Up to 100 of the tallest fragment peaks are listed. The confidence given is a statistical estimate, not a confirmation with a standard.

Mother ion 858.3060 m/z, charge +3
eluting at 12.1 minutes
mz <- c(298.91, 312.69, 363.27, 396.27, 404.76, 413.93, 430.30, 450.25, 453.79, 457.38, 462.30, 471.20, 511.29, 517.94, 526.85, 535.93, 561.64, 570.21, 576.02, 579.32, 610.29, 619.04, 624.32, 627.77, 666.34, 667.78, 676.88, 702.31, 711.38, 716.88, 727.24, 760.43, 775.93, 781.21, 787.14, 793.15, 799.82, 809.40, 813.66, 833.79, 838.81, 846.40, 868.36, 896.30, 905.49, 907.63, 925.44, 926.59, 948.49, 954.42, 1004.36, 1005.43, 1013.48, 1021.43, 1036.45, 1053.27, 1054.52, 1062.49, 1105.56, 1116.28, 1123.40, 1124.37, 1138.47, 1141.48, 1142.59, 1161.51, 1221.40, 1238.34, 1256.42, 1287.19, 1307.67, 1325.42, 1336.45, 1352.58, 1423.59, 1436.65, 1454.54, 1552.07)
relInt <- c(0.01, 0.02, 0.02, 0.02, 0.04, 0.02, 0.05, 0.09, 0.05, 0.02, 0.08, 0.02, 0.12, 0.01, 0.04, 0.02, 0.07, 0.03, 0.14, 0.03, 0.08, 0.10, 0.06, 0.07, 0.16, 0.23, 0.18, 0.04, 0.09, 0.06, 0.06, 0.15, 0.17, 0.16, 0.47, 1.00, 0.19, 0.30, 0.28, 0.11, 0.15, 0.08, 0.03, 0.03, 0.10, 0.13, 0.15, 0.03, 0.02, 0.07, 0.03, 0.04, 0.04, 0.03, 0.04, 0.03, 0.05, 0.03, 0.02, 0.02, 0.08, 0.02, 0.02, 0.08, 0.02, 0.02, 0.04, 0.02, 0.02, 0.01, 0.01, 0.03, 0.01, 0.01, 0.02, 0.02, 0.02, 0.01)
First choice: [+229.1629]-AEGHS[+79.9663]DDESDS[+79.9663]EGSDSESTSR
Match confidence: uncertain, 60%
Could also be: [+229.1629]-AEGHS[+79.9663]DDES[+79.9663]DSEGSDSESTSR (uncertain, 40%)
Protein: Serine/threonine-protein kinase 26 (STK26, Q9P289)
Residues: 296-316
Measured neutral mass: 2571.896 Da
Peak annotations under the best match: 363.27 [y3], 450.25 [y4], 579.32 [y5], 666.34 [y6], 781.21 [y7], 868.36 [y8], 925.44 [y9], 1054.52 [y10], 1221.40 [y11], 1336.45 [y12], 1423.59 [y13], 430.30 [b2], 624.32 [b4], 453.79 [b6(2+)], 1021.43 [b7], 511.29 [b7(2+)], 576.02 [b8(2+)], 1352.58 [b10], 676.88 [b10(2+)], 760.43 [b11(2+)], 954.42 [b15(2+)], 1062.49 [b17(2+)], 1036.45 [y10-18], 1123.40 [y11-98], 1325.42 [y13-98], 1454.54 [y14-98], 404.76 [b6-98(2+)], 462.30 [b7-98(2+)], 526.85 [b8-98(2+)], 570.21 [b9-98(2+)], 627.77 [b10-98(2+)], 667.78 [b10-18(2+)], 711.38 [b11-98(2+)], 775.93 [b12-98(2+)], 905.49 [b15-98(2+)], 1013.48 [b17-98(2+)], 1124.37 [y11-98+i]

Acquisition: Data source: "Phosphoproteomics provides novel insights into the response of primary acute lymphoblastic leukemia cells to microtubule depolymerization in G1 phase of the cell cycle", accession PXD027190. organism=Homo sapiens. Sample conditions: strain: ALL-5 primary acute lymphoblastic leukemia cells; material: cells (G1 phase, elutriated); health: acute lymphoblastic leukemia; medium: Iscove's Modified Dulbecco's Medium with supplements; extract: phosphopeptide enriched (TiO2 and Fe-NTA). The digest was prepared with trypsin. Note that the instrument was Orbitrap Fusion Lumos. Low-resolution MS/MS; allow 0.5 m/z on fragment masses.